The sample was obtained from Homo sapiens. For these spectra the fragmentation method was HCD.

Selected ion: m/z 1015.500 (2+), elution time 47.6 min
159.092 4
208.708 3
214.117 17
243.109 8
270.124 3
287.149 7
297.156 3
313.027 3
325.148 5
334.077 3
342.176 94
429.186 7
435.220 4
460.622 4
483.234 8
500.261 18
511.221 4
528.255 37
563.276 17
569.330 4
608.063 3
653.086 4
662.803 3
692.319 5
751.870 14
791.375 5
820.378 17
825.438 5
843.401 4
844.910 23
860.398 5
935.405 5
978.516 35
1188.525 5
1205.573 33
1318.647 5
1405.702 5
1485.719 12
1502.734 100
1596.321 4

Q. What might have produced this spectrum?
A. {"VNQWPSLGTLNGAEGASNSK": "high, 99%"}

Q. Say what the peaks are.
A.
435.220: y4
563.276: y6
692.319: y7
820.378: y9
1205.573: y13
1318.647: y14
1405.702: y15
1502.734: y16
751.870: y16²⁺
844.910: y17²⁺
214.117: b2
342.176: b3
528.255: b4
825.438: b7
1485.719: y16-NH3
325.148: b3-NH3
511.221: b4-NH3
500.261: a4
243.109: int(NQ)
429.186: int(NQW)
569.330: int(PSLGTL)
159.092: Imm-W

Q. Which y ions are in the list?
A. y4, y6, y7, y9, y13, y14, y15, y16 and y17.

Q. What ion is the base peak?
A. That's y16 at m/z 1502.734, in other words the last 16 residues (PSLGTLNGAEGASNSK), charge 1+.

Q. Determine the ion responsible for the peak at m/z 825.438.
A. m/z 825.438: b7, the first 7 residues (VNQWPSL), charge 1+.